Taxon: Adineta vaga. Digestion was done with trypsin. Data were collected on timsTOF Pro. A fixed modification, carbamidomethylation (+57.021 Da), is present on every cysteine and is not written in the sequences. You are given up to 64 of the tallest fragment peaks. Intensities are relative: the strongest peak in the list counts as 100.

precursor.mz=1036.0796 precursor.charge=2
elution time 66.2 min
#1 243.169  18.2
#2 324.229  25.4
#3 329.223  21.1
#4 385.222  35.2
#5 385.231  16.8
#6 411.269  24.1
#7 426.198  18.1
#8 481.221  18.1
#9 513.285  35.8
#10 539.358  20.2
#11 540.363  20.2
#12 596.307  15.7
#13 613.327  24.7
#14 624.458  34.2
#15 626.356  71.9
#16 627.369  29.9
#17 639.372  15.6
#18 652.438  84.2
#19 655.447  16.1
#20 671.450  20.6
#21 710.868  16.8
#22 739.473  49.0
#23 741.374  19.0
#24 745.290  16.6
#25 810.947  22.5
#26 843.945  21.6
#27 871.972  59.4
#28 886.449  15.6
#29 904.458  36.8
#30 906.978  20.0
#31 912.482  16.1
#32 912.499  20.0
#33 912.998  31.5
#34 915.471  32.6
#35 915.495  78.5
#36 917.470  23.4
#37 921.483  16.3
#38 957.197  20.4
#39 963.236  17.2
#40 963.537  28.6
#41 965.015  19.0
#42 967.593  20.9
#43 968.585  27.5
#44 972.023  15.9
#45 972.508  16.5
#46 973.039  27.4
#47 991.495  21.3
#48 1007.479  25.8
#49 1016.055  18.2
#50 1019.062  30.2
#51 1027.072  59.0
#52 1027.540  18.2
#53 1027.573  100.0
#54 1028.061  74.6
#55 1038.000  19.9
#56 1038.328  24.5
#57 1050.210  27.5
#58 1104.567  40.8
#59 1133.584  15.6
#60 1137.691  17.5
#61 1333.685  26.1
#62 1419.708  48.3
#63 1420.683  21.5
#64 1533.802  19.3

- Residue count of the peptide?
  It contains 18 residues.

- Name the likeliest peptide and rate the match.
    KLSPLISDLSLYDIQHTK (0.98)

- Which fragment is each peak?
  324.229 → int PLI
329.223 → b(3)
385.222 → y(3)
513.285 → y(4)
539.358 → b(5)
626.356 → y(5)
639.372 → int PLISDL
652.438 → b(6)
739.473 → b(7)
871.972 → y(15)^2
886.449 → y(7)-H2O
904.458 → y(7)
906.978 → y(16)-NH3^2
912.499 → b(16)^2
912.998 → b(16)^2 isotope
915.495 → y(16)^2
967.593 → b(9)
972.023 → y(17)^2
1027.072 → precursor-H2O^2
1027.573 → precursor-NH3^2
1104.567 → y(9)
1419.708 → y(12)

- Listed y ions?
  y3, y4, y5, y7, y9, y12, y15, y16 and y17.

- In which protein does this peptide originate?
  Malate dehydrogenase (EDS130_LOCUS11373, A0A814RSD0, Adineta ricciae), residues 53 to 70 (shared; other genes: 5).

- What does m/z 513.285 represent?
  What appears at m/z 513.285 is y(4), namely the last 4 residues (QHTK), charge 1+.

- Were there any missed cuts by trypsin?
  Count: 1. Location: after K1.